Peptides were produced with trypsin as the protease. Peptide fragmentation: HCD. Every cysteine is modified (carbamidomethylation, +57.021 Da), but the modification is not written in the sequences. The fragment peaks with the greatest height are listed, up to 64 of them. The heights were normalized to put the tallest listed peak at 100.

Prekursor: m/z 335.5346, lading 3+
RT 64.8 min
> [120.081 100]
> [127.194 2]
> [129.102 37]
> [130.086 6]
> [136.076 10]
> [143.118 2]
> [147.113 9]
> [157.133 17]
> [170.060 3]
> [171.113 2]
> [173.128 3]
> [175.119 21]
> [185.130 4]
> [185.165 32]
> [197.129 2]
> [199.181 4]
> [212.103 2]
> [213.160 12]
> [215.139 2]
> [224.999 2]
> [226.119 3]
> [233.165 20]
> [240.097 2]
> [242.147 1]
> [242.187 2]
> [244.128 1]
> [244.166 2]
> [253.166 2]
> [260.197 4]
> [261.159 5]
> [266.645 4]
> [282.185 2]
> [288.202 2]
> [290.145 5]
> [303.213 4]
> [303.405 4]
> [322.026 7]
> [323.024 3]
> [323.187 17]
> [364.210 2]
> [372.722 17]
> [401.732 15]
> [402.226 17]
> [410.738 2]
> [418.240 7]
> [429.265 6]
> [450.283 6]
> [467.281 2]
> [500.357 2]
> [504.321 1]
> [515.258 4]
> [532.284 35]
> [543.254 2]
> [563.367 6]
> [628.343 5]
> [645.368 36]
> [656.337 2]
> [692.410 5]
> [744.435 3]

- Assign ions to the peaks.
  147.11 y1, 532.28 y4, 266.65 y4^2, 645.37 y5, 323.19 y5^2, 429.27 y7^2, 261.16 b2, 744.44 b6, 372.72 b6^2, 129.10 y1-18, 130.09 y1-17, 244.13 y2-17, 515.26 y4-17, 628.34 y5-17, 364.21 b6-17^2, 233.17 a2, 185.17 internal LV-28, 213.16 internal LV, 120.08 immonium F

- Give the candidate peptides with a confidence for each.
  FLVIDRNK
How sure: 0.99
Other contenders: none found

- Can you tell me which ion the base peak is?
  The ion at m/z 120.081 is immonium F, corresponding to the immonium ion of phenylalanine.

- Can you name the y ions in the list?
  y1, y4, y5 and y7.